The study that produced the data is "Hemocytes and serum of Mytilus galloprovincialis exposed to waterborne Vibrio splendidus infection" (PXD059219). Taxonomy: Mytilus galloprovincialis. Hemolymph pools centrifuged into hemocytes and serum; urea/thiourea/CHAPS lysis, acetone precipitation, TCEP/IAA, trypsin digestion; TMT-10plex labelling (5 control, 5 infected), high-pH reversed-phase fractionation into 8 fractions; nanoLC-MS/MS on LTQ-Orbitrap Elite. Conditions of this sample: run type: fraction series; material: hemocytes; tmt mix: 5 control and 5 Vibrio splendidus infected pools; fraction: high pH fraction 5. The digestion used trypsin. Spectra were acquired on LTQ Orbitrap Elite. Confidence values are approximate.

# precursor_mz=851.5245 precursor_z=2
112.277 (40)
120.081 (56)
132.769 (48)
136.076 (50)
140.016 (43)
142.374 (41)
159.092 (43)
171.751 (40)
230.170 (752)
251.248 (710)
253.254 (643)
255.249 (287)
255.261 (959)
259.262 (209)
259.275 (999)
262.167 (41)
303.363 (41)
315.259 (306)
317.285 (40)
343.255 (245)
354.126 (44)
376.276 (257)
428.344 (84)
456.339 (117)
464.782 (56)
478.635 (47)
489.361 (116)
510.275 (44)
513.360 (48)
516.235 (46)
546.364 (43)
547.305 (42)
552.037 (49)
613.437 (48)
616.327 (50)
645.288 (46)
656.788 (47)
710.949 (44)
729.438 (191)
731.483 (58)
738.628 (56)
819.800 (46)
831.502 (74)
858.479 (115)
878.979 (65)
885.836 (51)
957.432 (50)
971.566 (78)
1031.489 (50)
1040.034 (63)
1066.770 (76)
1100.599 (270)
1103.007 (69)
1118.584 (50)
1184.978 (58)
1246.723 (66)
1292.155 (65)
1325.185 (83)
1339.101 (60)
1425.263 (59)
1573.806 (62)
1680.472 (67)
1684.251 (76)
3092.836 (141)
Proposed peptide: [TMT6plex]-LIGTDELELLK[TMT6plex]
Est. probability: 99%
Mods: a TMT 6/10/11-plex tag on the N-terminus and a TMT 6/10/11-plex tag on K11
Precursor error: +0.9 ppm
Bonds covered: 9 of 10
Source protein: Uncharacterized protein (MGAL_10B005902, A0A8B6GYD3)
Taxon: Mytilus galloprovincialis
Measured neutral mass: 1701.034 Da
Residues the ladder does not order: T4-D5
Assigned peaks: 230.170 = intact tag, 315.259 = a1, 343.255 = b1, 376.276 = y1, 428.344 = a2, 456.339 = b2, 489.361 = y2, 513.360 = b3, 729.438 = b5, 731.483 = y4, 858.479 = b6, 971.566 = b7, 1100.599 = b8